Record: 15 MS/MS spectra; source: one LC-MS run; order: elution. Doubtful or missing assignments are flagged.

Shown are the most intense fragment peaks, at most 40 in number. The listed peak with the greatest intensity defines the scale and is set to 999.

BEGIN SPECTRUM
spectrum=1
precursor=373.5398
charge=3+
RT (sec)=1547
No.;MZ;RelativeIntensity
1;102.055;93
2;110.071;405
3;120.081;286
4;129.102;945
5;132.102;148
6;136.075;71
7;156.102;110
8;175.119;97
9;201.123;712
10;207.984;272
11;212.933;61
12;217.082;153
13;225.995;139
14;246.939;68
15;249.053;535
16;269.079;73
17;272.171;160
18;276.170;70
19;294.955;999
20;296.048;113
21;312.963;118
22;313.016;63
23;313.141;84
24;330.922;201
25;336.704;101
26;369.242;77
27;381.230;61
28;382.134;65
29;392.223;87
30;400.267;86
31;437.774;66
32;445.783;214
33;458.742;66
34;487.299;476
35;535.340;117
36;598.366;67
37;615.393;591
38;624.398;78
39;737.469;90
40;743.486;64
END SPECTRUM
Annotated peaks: y1 = 132.102 | y5 = 624.398 | y6 = 737.469 | y6^2 = 369.242 | y7^2 = 437.774 | b3 = 382.134 | b7^2 = 458.742 | a2 = 217.082 | imm E = 102.055 | imm H = 110.071
Rank 1: DEHLRHKAL
Conf.: fairly confident
Mass error: -1.5 ppm
From protein: Beta-1,3-galactosyl-O-glycosyl-glycoprotein beta-1,6-N-acetylglucosaminyltransferase (GCNT1, Q02742)
Protein's organism: Homo sapiens

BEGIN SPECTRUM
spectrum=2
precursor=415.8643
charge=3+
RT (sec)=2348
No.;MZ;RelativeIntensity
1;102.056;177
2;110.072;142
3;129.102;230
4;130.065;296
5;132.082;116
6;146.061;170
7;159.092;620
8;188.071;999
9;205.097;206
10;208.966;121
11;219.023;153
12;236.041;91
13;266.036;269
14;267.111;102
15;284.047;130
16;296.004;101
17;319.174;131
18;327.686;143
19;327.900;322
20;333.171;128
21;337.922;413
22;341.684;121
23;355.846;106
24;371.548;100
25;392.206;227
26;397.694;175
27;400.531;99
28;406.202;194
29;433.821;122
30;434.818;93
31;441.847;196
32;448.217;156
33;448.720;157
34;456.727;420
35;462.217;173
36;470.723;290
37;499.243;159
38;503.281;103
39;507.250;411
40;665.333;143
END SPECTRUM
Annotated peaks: y1 = 205.097 | y7^2 = 507.250 | b5^2 = 341.684 | b6^2 = 406.202 | b7^2 = 470.723 | b5-17 = 665.333 | b5-17^2 = 333.171 | b6-17^2 = 397.694 | b7-17^2 = 462.217 | imm E = 102.056 | imm H = 110.072 | imm W = 159.092
Rank 1: TMRRHEETW
Conf.: confident
Mass error: -0.8 ppm
From protein: Centrosomal protein of 78 kDa (CEP78, Q5JTW2)
Protein's organism: Homo sapiens

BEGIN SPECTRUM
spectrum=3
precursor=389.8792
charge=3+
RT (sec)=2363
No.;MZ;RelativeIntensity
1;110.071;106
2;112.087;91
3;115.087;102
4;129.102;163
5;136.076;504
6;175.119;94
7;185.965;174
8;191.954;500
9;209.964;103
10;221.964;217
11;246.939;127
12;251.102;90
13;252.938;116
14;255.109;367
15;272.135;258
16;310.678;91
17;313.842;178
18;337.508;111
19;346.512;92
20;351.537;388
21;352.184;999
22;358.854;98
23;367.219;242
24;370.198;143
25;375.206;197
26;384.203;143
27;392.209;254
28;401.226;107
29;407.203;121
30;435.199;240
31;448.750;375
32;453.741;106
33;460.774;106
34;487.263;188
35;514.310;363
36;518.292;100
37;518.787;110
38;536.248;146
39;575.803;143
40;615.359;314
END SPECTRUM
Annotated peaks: y6^2 = 367.219 | y7^2 = 448.750 | y8^3 = 351.537 | b2 = 272.135 | b3 = 435.199 | b4 = 536.248 | y4-17 = 514.310 | y5-17 = 615.359 | y8-17^2 = 518.292 | b2-17 = 255.109 | a3 = 407.203 | parent-17^3 = 384.203 | imm R-17 = 112.087 | imm Y = 136.076
Rank 1: DRYTTSRRL
Conf.: fairly confident
Mass error: +0.1 ppm
From protein: Store-operated calcium entry-associated regulatory factor (SARAF, Q96BY9)
Protein's organism: Homo sapiens

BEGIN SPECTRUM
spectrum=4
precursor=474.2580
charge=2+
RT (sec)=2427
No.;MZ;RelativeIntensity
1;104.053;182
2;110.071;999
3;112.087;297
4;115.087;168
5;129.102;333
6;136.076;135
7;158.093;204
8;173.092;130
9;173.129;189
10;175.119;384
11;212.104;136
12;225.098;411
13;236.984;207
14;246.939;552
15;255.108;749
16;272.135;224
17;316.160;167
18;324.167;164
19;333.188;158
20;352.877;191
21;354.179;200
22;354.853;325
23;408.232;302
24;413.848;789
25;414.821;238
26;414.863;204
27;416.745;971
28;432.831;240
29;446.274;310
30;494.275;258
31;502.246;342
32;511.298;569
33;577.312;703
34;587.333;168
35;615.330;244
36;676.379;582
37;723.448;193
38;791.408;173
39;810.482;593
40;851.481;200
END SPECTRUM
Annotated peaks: y1 = 175.119 | y3 = 333.188 | y4 = 446.274 | y5 = 577.312 | y6 = 676.379 | y7^2 = 416.745 | b2 = 272.135 | b4 = 502.246 | b5 = 615.330 | y1-17 = 158.093 | y3-17 = 316.160 | y7-17^2 = 408.232 | b2-17 = 255.108 | b3-17 = 354.179 | a5 = 587.333 | imm M = 104.053 | imm R-17 = 112.087
Rank 1: DRVMLTGR
Conf.: confident
Mass error: -0.4 ppm
From protein: Protein yippee-like 5 (YPEL5, P62699)
Protein's organism: Homo sapiens

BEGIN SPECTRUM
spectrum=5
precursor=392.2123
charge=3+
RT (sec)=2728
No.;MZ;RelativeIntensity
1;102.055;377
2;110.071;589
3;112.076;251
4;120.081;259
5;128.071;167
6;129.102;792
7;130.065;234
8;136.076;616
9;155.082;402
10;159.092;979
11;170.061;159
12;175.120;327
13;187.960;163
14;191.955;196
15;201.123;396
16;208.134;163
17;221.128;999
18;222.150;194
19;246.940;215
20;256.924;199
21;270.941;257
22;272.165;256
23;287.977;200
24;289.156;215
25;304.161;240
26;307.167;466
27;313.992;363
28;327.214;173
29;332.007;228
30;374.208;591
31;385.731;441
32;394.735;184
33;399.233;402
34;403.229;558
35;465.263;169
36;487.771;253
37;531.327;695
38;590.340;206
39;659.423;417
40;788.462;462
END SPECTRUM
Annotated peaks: y1 = 175.120 | y2 = 304.161 | y3 = 403.229 | y4 = 531.327 | y5 = 659.423 | y6 = 788.462 | y6^2 = 394.735 | y7^2 = 487.771 | y6-18^2 = 385.731 | a1 = 102.055 | imm W = 159.092
Rank 1: EAWEKKVER
Conf.: confident
Mass error: +0.7 ppm
From protein: Nuclear receptor corepressor 2 (NCOR2, Q9Y618)
Protein's organism: Homo sapiens

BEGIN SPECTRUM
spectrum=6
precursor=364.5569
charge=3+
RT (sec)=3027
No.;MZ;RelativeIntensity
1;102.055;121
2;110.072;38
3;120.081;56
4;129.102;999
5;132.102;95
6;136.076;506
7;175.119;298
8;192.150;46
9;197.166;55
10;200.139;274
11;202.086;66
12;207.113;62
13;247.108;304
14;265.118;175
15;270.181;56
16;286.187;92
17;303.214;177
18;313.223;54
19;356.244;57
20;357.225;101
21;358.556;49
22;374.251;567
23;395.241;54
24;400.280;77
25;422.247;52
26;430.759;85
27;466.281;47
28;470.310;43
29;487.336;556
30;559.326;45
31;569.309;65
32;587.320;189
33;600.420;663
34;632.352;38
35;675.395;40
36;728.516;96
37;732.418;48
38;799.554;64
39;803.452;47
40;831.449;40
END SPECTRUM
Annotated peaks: y1 = 175.119 | y2 = 303.214 | y3 = 374.251 | y4 = 487.336 | y5 = 600.420 | y6 = 728.516 | y7 = 799.554 | y7^2 = 400.280 | y2-17 = 286.187 | y3-17 = 357.225 | y4-17 = 470.310 | y6-17^2 = 356.244 | b5-18 = 587.320 | a1 = 102.055 | a2 = 265.118 | parent-18^3 = 358.556 | AK internal = 200.139 | AKL internal = 313.223 | imm Y = 136.076
Rank 1: EYAKLLAKR
Conf.: confident
Mass error: -0.9 ppm
From protein: Small ribosomal subunit protein eS6 (RPS6, P62753)
Protein's organism: Homo sapiens

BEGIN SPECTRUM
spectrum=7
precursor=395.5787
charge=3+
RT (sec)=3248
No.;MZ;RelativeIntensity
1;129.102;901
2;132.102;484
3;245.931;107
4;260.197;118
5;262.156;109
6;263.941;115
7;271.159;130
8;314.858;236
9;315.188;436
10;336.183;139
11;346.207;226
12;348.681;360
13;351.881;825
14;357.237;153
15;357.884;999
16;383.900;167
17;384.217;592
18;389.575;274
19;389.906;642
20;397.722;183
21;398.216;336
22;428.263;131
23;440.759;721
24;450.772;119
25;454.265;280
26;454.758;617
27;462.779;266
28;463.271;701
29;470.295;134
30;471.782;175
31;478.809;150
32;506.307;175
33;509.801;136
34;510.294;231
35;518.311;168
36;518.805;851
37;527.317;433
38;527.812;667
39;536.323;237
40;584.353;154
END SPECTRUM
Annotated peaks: y1 = 132.102 | y2 = 260.197 | y8^3 = 357.237 | b7^2 = 463.271 | b8^2 = 527.317 | b5-17^2 = 348.681 | b6-18^2 = 397.722 | b6-17^2 = 398.216 | b7-18^2 = 454.265 | b7-17^2 = 454.758 | b8-18^2 = 518.311 | b8-17^2 = 518.805 | parent-18^3 = 389.575 | parent-17^3 = 389.906
Rank 1: DRRERVLKL
Conf.: fairly confident
Mass error: -0.6 ppm
From protein: ELL-associated factor 2 (EAF2, Q96CJ1)
Protein's organism: Homo sapiens

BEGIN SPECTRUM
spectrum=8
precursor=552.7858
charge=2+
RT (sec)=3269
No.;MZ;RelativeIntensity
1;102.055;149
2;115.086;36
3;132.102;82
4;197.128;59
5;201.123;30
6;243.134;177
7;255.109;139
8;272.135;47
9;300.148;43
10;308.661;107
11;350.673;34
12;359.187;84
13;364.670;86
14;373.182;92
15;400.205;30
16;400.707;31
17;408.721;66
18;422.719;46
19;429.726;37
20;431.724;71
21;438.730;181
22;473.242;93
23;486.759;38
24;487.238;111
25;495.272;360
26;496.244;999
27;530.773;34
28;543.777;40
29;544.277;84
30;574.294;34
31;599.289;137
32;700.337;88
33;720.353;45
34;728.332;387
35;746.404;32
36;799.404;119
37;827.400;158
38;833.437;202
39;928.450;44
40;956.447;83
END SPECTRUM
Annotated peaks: y1 = 132.102 | y6 = 746.404 | y7 = 833.437 | y8^2 = 495.272 | b2 = 272.135 | b5^2 = 308.661 | b6^2 = 373.182 | b7^2 = 422.719 | b8^2 = 487.238 | y2-18 = 243.134 | y8-17^2 = 486.759 | b2-17 = 255.109 | b5-17 = 599.289 | b5-17^2 = 300.148 | b6-17 = 728.332 | b6-17^2 = 364.670 | b7-17 = 827.400 | b8-17 = 956.447 | parent-18^2 = 543.777 | parent-17^2 = 544.277 | imm E = 102.055
Rank 1: DRSTREVEL
Conf.: confident
Mass error: -0.0 ppm
From protein: Protein chibby homolog 1 (CBY1, Q9Y3M2)
Protein's organism: Homo sapiens

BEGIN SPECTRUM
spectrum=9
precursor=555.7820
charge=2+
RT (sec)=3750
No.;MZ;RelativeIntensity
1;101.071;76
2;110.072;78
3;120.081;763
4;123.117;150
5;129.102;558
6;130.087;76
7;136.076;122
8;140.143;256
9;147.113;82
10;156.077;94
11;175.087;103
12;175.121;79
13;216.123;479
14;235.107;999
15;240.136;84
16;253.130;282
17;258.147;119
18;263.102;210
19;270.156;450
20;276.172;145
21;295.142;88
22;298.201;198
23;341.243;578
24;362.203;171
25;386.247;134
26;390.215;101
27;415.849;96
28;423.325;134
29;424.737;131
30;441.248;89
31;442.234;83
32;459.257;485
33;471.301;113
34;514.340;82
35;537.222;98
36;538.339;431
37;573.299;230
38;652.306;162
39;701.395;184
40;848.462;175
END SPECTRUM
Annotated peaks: y1 = 147.113 | y3 = 362.203 | y4 = 459.257 | y5 = 573.299 | y6 = 701.395 | y7 = 848.462 | y7^2 = 424.737 | b2 = 263.102 | b5 = 652.306 | y1-18 = 129.102 | y1-17 = 130.087 | y2-17 = 258.147 | y4-18 = 441.248 | y4-17 = 442.234 | a2 = 235.107 | FK internal = 276.172 | FF internal = 295.142 | FKN internal = 390.215 | imm Q = 101.071 | imm F = 120.081
Rank 1: DFFKNPSQK
Conf.: confident
Mass error: -1.0 ppm
From protein: E3 ubiquitin-protein ligase TRIM38 (TRIM38, O00635)
Protein's organism: Homo sapiens

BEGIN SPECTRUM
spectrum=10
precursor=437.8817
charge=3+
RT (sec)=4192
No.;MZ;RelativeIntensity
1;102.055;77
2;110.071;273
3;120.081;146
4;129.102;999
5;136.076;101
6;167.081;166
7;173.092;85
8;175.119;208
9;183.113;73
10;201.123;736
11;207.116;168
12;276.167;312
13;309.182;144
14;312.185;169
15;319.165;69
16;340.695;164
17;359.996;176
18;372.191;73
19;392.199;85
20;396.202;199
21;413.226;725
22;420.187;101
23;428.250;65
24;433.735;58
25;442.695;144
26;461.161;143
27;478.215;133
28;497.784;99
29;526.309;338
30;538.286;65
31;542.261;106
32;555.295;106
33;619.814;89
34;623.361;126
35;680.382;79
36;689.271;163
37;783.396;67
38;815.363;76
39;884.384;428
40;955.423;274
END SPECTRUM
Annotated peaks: none made
Rank 1: not identified

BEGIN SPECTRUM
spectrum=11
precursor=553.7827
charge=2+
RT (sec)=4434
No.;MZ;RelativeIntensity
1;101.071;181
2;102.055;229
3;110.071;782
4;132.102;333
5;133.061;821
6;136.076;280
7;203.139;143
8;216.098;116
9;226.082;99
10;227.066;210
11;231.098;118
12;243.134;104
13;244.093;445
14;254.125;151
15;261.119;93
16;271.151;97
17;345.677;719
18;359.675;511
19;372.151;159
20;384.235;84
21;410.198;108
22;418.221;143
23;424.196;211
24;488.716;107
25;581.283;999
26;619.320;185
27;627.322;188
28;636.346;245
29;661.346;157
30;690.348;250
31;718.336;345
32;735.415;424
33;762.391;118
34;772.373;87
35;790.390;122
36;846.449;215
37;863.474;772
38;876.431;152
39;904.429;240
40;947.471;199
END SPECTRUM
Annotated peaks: y1 = 132.102 | y2 = 203.139 | y5 = 636.346 | y6 = 735.415 | y7 = 863.474 | b2 = 244.093 | b3 = 372.151 | b5 = 627.322 | b6 = 790.390 | b7 = 904.429 | y5-17 = 619.320 | y7-17 = 846.449 | b2-18 = 226.082 | b2-17 = 227.066 | b6-18 = 772.373 | a2 = 216.098 | a6 = 762.391 | a7 = 876.431 | QVR internal = 384.235 | imm Q = 101.071 | imm Y = 136.076
Rank 1: DQQVRYNAL
Conf.: confident
Mass error: -0.7 ppm
From protein: V-type proton ATPase subunit H (ATP6V1H, Q9UI12)
Protein's organism: Homo sapiens

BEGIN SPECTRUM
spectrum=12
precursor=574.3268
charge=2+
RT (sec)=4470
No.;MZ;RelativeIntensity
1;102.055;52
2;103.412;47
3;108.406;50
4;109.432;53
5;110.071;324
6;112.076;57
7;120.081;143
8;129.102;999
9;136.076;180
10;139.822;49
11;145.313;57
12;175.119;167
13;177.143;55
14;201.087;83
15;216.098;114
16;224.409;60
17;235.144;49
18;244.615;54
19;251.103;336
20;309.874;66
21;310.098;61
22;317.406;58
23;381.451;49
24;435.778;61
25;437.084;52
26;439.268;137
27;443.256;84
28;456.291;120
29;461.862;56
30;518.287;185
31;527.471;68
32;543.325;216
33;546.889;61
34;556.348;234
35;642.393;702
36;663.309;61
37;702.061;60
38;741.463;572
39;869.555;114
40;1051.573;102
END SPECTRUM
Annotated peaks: y1 = 175.119 | y4 = 456.291 | y5 = 543.325 | y6 = 642.393 | y7 = 741.463 | y8 = 869.555 | y4-17 = 439.268 | a2 = 251.103 | imm Y = 136.076
Rank 1: DYKVVSPALR
Conf.: confident
Mass error: -0.6 ppm

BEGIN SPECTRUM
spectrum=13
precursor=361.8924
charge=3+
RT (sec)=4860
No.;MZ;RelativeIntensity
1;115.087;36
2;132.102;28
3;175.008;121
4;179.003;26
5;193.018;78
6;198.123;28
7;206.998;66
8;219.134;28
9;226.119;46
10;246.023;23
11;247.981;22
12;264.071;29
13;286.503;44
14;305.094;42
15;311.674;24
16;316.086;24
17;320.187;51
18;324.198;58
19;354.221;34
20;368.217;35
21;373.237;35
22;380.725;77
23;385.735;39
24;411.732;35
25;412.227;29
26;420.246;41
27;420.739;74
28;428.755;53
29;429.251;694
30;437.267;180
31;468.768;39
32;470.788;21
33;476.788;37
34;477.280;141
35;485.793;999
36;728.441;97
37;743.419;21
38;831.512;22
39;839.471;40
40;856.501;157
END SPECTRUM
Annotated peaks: y1 = 132.102 | y2 = 219.134 | y6^2 = 373.237 | y7^2 = 437.267 | y8^2 = 485.793 | y8^3 = 324.198 | b8^2 = 476.788 | y6-17 = 728.441 | y7-17 = 856.501 | y7-17^2 = 428.755 | y8-17^2 = 477.280 | b6-17^2 = 368.217 | PQ-28 internal = 198.123 | PQ internal = 226.119
Rank 1: LPQTRRISL
Conf.: confident
Mass error: -0.6 ppm
From protein: Lipopolysaccharide-responsive and beige-like anchor protein (LRBA, P50851)
Protein's organism: Homo sapiens

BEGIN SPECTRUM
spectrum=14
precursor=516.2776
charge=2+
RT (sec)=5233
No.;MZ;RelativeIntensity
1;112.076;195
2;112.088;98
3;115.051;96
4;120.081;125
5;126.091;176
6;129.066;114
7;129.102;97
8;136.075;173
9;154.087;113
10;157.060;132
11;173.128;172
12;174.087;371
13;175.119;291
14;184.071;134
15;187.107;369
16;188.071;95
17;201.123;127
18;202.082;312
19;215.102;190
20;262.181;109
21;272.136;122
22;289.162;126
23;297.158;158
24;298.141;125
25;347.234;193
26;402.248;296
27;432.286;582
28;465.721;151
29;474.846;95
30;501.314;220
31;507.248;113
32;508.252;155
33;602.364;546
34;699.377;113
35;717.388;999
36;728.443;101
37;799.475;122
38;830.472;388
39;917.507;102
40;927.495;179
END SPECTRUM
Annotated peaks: y1 = 175.119 | y2 = 289.162 | y3 = 402.248 | y4 = 501.314 | y5 = 602.364 | y6 = 717.388 | y7 = 830.472 | y8 = 917.507 | b2 = 202.082 | y2-17 = 272.136 | y6-18 = 699.377 | b2-18 = 184.071 | b3-18 = 297.158 | b3-17 = 298.141 | a2 = 174.087 | SL-28 internal = 173.128 | SL internal = 201.123 | imm R-17 = 112.088
Rank 1: NSLDTVLNR
Conf.: confident
Mass error: -0.1 ppm
From protein: Spartin (SPART, Q8N0X7)
Protein's organism: Homo sapiens

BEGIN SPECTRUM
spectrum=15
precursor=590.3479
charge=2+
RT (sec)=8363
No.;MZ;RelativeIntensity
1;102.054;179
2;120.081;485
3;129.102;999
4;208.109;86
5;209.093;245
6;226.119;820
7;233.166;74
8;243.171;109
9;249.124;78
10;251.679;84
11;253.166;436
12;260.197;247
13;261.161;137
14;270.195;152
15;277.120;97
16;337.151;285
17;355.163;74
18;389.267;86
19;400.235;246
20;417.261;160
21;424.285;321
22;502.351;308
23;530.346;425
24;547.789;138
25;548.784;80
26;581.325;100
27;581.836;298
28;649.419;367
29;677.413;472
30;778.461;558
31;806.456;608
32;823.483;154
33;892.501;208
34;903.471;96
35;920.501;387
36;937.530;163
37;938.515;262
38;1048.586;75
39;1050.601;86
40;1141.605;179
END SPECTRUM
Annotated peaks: y2 = 260.197 | b2 = 270.195 | b3 = 417.261 | b4 = 530.346 | b5 = 677.413 | b6 = 806.456 | b7 = 920.501 | b8 = 1048.586 | y2-17 = 243.171 | y7-18 = 892.501 | b2-17 = 253.166 | b3-17 = 400.235 | b7-17 = 903.471 | a3 = 389.267 | a4 = 502.351 | a5 = 649.419 | a6 = 778.461 | parent-17^2 = 581.836 | FL-28 internal = 233.166 | FE-28 internal = 249.124 | FL internal = 261.161 | FE internal = 277.120 | imm E = 102.054 | imm F = 120.081
Rank 1: LRFLFENKL
Conf.: confident
Mass error: +0.1 ppm
From protein: Cell division cycle protein 16 homolog (CDC16, Q13042)
Protein's organism: Homo sapiens

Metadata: Sample species: Homo sapiens. The study profiles HLA class I and class II (HLA-DR) ligandomes of primary acute myeloid leukemia tumor samples and two AML cell lines to look for endogenous neoantigens from recurrent shared mutations such as NPM1. Thirteen patient PBMC samples were each measured three times with complementary acquisition methods on an Orbitrap Elite, and the cell lines were measured on a Fusion Lumos. Conditions of this sample: material: peripheral blood mononuclear cells; clinical group: acute myeloid leukemia; extract: HLA-bound peptides (immunoprecipitation). No protease step here; the peptides were measured undigested. Fragmentation was done with HCD.